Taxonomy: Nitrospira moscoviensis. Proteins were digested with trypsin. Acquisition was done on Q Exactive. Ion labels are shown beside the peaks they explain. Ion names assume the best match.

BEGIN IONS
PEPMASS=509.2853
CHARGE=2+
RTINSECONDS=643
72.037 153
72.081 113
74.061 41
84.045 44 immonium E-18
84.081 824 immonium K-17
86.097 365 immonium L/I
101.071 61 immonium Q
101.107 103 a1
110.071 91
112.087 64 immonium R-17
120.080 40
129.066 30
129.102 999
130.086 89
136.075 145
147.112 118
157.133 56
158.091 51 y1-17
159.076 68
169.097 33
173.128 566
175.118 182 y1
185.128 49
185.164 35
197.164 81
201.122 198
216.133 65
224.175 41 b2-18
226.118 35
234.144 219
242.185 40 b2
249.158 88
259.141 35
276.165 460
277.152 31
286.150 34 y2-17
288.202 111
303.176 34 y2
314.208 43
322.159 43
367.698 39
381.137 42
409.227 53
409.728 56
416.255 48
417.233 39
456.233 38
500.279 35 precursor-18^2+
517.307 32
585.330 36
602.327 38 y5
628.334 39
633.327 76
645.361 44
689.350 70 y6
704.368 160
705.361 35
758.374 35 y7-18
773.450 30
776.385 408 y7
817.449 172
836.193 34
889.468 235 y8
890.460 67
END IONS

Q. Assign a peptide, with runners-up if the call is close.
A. KLSSGELQR
Est. probability: 0.99

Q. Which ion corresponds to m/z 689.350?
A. Peak at m/z 689.350, assigned y6: the last 6 residues (SGELQR), charge 1+.

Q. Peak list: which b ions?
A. b2.

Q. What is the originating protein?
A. Glutamate dehydrogenase (gdhA, A0A0K2G876), residues 116 to 124.

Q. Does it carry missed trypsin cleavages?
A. 1, C-terminal to K1.